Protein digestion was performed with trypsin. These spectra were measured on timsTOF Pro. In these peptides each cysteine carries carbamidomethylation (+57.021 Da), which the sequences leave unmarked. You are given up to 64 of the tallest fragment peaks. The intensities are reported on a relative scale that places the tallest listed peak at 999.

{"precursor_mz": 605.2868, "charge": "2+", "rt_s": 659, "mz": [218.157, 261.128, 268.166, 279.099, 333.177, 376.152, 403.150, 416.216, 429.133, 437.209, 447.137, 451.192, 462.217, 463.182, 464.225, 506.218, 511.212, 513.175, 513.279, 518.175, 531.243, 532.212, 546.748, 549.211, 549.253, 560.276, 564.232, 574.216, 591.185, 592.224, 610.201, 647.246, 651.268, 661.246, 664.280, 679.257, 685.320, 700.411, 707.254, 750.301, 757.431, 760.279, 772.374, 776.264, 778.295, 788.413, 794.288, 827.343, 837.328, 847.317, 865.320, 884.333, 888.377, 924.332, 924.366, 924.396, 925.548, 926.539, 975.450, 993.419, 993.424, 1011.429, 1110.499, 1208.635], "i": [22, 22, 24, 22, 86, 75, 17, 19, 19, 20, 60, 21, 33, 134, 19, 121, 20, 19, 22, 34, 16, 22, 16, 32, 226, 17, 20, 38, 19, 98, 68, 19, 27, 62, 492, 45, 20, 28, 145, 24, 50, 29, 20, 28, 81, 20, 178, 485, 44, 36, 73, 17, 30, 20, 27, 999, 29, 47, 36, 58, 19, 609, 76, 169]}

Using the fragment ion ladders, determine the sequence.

The 2+ precursor ion, m/z 605.2868, has neutral mass 1208.559 Da.

y ladder from the C-terminus, baseline water + proton = 19.018:
y 333.177: +314.159 = a gap consistent with K + W
y 462.217: +129.040 = E
y 549.253: +87.036 = S
y 664.280: +115.027 = D
y 827.343: +163.063 = Y
y 924.396: +97.053 = P
y 1011.429: +87.033 = S
y 1110.499: +99.070 = V
How far from the last y ion to MH+? 99.07 = V

Putting the steps together: VVSPYDSE[314.159 Da]. This is not a full sequence.

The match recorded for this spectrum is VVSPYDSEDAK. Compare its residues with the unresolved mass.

314.159: DAK, 314.159 by calculation
Its calculated mass is 1208.556 Da, and the precursor gives 1208.559.

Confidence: high
Annotated peaks: y8 924.396 | y9 1011.429 | y6 664.280 | y7 827.343 | y5 549.253 | int(PYDSED) 707.254 | int(SPYD) 463.182 | y9^2 506.218 | int(PYDSE) 592.224 | y3 333.177 | y10 1110.499 | int(PYD) 376.152 | int(DSED) 447.137 | y9-18 993.419 | y4 462.217 | b3-18 268.166 | int(YD) 279.099 | int(SEDA) 403.150 | y5-18 531.243 | y10-18^2 546.748